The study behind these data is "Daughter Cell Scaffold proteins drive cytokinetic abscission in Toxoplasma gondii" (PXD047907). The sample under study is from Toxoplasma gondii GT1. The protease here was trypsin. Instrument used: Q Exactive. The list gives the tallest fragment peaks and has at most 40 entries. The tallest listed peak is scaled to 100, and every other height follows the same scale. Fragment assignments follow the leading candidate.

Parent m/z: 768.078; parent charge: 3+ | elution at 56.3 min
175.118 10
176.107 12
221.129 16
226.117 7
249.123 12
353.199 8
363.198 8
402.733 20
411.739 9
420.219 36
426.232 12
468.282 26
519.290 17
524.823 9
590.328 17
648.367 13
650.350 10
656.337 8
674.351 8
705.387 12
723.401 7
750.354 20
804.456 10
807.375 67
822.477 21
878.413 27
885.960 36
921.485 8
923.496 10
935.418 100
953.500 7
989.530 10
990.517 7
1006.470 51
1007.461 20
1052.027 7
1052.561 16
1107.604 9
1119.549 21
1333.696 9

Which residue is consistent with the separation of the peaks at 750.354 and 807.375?
Subtraction gives 57.021, which matches the residue mass of glycine (G) (57.021).

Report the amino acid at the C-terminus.
R = arginine.

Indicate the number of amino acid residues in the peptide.
Number of residues: 24.

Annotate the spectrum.
175.118 y1+ +R | 363.198 y3+ +ST | 420.219 y4+ +G | 519.290 y5+ +V | 590.328 y6+ +A | 750.354 y7+ +C[+57.0215] | 807.375 y8+ +G | 878.413 y9+ +A | 1006.470 y11+ +AG | 1119.549 y12+ +L | 249.123 b2+ +FT | 674.351 b7+ | 656.337 b7-H2O+ | 953.500 b10-H2O+ | 221.129 a2+ | 226.117 internal PGA | 426.232 internal PGASL

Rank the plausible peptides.
FTPGASLPLSVLLAGAGC[+57.0215]AVGSTR
Conf.: confident

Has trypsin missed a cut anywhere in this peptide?
Count: 0.

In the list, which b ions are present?
b2 and b7.

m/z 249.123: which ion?
That's b2+ at m/z 249.123, in other words the first 2 residues (FT), charge 1+.